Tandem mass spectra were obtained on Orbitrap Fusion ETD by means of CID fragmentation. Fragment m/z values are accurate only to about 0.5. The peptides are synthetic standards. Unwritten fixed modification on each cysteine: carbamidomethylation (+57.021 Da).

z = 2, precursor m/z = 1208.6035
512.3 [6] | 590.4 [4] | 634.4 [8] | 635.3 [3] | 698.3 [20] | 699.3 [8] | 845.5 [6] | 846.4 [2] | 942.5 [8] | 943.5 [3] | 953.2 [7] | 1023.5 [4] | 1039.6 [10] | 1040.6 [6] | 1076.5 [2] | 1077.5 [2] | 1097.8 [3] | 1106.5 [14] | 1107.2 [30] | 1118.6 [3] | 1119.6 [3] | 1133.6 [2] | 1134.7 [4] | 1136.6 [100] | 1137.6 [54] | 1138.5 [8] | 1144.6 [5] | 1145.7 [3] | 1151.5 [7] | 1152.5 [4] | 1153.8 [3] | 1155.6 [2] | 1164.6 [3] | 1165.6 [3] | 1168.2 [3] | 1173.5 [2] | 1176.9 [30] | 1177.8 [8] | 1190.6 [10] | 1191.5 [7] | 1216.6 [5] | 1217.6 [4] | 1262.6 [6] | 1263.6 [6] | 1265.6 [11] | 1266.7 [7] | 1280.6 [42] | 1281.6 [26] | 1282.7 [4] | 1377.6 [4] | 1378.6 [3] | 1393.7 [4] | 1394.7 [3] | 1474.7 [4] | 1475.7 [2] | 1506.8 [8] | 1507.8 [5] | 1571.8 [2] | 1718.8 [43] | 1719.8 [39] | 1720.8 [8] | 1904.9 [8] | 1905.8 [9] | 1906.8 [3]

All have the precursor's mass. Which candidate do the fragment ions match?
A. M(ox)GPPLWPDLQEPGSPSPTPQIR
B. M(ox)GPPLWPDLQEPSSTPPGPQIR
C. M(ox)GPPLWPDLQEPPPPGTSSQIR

It's C: M(ox)GPPLWPDLQEPPPPGTSSQIR. Match counts for b and y ions: 16 for A, 16 for B and 21 for C.

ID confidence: very strong
Fragment matches: y5 at 590.4, y8 at 845.5, y9 at 942.5, y10 at 1039.6, y11 at 1136.6, y12 at 1265.6, y13 at 1393.7, y14 at 1506.8, y16 at 1718.8, y17 at 1904.9, y17++ at 953.2, y20++ at 1106.5, b5 at 512.3, b6 at 698.3, b9 at 1023.5, b10 at 1151.5, b11 at 1280.6, b12 at 1377.6, b13 at 1474.7, b14 at 1571.8, y11-H2O at 1118.6, b10-H2O at 1133.6, b11-H2O at 1262.6, b6 13C at 699.3, y8 13C at 846.4, y9 13C at 943.5, y10 13C at 1040.6, y11 13C at 1137.6, b10 13C at 1152.5, y12 13C at 1266.7, b11 13C at 1281.6, b12 13C at 1378.6, y13 13C at 1394.7, b13 13C at 1475.7, y14 13C at 1507.8, y16 13C at 1719.8, y17 13C at 1905.8